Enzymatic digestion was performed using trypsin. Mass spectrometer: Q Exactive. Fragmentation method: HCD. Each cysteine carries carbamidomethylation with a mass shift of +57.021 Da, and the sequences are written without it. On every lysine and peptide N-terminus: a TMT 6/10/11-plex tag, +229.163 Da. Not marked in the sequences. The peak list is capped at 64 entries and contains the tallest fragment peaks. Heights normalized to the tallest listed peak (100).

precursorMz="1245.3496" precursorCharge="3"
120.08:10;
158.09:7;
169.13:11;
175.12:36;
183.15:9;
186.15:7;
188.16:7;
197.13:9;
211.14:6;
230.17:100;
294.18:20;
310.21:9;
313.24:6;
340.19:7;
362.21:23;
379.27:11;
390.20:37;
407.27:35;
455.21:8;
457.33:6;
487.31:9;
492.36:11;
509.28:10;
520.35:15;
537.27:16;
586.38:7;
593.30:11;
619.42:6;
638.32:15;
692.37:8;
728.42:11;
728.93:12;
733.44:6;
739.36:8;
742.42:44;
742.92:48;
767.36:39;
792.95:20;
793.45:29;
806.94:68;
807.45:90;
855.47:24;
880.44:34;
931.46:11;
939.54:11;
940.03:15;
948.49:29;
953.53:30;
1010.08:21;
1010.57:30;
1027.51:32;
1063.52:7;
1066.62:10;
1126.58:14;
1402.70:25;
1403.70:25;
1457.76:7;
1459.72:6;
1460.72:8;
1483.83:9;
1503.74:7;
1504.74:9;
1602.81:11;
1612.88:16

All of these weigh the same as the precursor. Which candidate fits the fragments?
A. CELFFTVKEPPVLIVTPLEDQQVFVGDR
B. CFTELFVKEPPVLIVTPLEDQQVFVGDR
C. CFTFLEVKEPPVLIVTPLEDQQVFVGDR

CFTELFVKEPPVLIVTPLEDQQVFVGDR, listed as B. Matched fragment ions of the b and y series: 19 for A, 23 for B and 21 for C.

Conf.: 0.99
Ion assignments: {"cleaved tag": 230.17, "b9^2 13C": 807.45, "b9^2": 806.94, "b8^2 13C": 742.92, "b8^2": 742.42, "b4": 767.36, "b1": 390.20, "y1": 175.12, "internal PPVL": 407.27, "b5": 880.44, "b6": 1027.51, "b13^2 13C": 1010.57, "b12^2": 953.53, "y8": 948.49, "y12 13C": 1403.70, "y12": 1402.70, "b10^2": 855.47, "a1": 362.21, "b13^2": 1010.08, "internal PPV": 294.18, "b9": 1612.88, "b2": 537.27, "b3": 638.32, "internal PPVLI": 520.35, "b7": 1126.58, "y8-17": 931.46, "y14": 1602.81, "y5": 593.30, "internal PV-28": 169.13, "a2": 509.28, "immonium F": 120.08, "b14^2": 1066.62, "internal PV": 197.13, "internal PL-28": 183.15, "internal KE": 487.31, "y13 13C": 1504.74, "internal PVL": 310.21, "b8": 1483.83, "internal PLED": 455.21, "y6": 692.37, "a4": 739.36, "internal VKE": 586.38, "y13": 1503.74, "internal PLE": 340.19, "y9": 1063.52, "y1-17": 158.09, "internal PL": 211.14, "internal VK": 457.33, "internal PPVLIV": 619.42, "internal FVKE": 733.44}